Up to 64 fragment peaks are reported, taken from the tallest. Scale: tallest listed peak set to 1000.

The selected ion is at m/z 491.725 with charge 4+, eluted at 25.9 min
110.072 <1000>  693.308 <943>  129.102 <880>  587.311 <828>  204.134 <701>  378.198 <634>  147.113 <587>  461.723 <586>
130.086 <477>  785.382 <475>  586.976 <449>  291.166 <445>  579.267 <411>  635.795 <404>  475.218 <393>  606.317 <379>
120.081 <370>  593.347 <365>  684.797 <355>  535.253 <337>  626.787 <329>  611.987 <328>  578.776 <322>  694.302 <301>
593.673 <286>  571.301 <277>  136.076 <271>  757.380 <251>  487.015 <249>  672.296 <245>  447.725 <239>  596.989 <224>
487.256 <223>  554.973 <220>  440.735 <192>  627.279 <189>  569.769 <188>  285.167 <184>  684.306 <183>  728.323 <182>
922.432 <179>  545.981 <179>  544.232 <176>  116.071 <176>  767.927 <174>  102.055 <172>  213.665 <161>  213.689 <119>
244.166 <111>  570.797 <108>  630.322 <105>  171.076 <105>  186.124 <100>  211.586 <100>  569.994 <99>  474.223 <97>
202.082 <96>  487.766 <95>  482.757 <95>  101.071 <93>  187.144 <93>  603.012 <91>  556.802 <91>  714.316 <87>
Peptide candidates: {"EREEQIHFSNDSNSSGK": "near certain, 99%"}
Modifications: none
Molecular formula: C79H122N26O33
Backbone bonds with an ion: 12 of 16
Fragment ions: 147.113 -> y1, 204.134 -> y2, 291.166 -> y3, 378.198 -> y4, 579.267 -> y6, 694.302 -> y7, 474.223 -> y13(3+), 544.232 -> b4, 672.296 -> b5, 785.382 -> b6, 922.432 -> b7, 461.723 -> b7(2+), 535.253 -> b8(2+), 578.776 -> b9(2+), 635.795 -> b10(2+), 693.308 -> b11(2+), 129.102 -> y1-18, 130.086 -> y1-17, 186.124 -> y2-18, 475.218 -> y5-17, 569.769 -> b9-18(2+), 626.787 -> b10-18(2+), 627.279 -> b10-17(2+), 684.306 -> b11-18(2+), 684.797 -> b11-17(2+), 102.055 -> a1, 757.380 -> a6, 202.082 -> SN internal, 101.071 -> imm. Q, 110.072 -> imm. H, 120.081 -> imm. F

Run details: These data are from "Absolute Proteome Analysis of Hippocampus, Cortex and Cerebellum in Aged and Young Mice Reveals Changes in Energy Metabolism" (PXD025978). This one is from Mus musculus. Experimental condition: strain: C57BL/10J; extract: SDS lysate, MED FASP LysC and trypsin digest. The peptides come from proteins digested with trypsin. Mass spectrometer Q Exactive HF, fragmentation HCD.